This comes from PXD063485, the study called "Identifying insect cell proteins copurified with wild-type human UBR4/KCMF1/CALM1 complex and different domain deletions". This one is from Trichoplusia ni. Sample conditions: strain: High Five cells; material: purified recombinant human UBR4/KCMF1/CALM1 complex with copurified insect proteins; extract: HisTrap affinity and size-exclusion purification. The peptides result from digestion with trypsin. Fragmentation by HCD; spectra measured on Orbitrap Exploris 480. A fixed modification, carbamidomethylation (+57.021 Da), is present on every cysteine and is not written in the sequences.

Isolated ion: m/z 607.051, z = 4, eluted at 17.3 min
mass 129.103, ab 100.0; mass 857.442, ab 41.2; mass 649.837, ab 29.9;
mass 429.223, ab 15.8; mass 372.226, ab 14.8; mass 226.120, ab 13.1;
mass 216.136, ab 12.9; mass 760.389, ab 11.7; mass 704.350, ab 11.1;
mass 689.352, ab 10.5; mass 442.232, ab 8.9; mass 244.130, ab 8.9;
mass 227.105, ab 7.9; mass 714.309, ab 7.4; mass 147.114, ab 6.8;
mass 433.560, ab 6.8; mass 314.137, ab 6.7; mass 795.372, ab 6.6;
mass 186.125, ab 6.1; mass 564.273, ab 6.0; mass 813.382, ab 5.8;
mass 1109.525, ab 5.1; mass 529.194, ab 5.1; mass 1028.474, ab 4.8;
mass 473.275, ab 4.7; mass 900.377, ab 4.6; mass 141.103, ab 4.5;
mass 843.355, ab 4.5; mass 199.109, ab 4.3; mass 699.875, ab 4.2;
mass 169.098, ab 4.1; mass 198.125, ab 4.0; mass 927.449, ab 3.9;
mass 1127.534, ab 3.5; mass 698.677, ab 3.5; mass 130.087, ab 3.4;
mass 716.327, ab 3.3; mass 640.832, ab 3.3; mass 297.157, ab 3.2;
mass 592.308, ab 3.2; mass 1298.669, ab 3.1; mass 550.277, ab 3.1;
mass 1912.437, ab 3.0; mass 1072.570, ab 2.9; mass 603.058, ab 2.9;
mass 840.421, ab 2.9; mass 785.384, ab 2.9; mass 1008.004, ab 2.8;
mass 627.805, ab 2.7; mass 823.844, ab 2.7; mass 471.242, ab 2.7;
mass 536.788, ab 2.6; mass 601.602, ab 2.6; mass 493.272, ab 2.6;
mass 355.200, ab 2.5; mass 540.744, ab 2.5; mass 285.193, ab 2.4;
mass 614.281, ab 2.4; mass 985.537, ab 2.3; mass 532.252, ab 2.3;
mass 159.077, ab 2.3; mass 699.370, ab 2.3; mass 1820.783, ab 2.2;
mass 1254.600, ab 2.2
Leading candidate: ADKPSDNDGKVPESKPASETPQK
Confidence: 99%
PTMs: none
Elemental formula: C101H165N29O40
Calculated mass: 2424.1769 Da
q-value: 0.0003
Protein: Small ribosomal subunit protein mS31 (LOC113501796, A0A7E5WDV3)
Taxon: Trichoplusia ni
Residues the ladder does not order: A1-K3, P4-D6, N7-D8, P12-E13, S18-E19, P21-Q22
Ions assigned: [(147.114, "y1"), (372.226, "y3"), (473.275, "y4"), (689.352, "y6"), (760.389, "y7"), (857.442, "y8"), (429.223, "y8²⁺"), (985.537, "y9"), (493.272, "y9²⁺"), (1072.570, "y10"), (536.788, "y10²⁺"), (1298.669, "y12"), (649.837, "y12²⁺"), (433.560, "y12³⁺"), (699.370, "y13²⁺"), (704.350, "y20³⁺"), (614.281, "b6"), (843.355, "b8"), (900.377, "b9"), (1028.474, "b10"), (1127.534, "b11"), (564.273, "b11²⁺"), (129.103, "y1-H2O"), (130.087, "y1-NH3"), (355.200, "y3-NH3"), (840.421, "y8-NH3"), (592.308, "y11-H2O²⁺"), (640.832, "y12-H2O²⁺"), (297.157, "b3-H2O"), (1109.525, "b11-H2O"), (159.077, "a2"), (141.103, "internal PA-CO"), (169.098, "internal PA"), (186.125, "internal GK"), (198.125, "internal PQ-CO"), (199.109, "internal TP"), (216.136, "internal SK"), (226.120, "internal PQ"), (227.105, "internal PE"), (244.130, "internal DK"), (285.193, "internal GKV"), (314.137, "internal PES"), (442.232, "internal PESK"), (529.194, "internal PSDND")]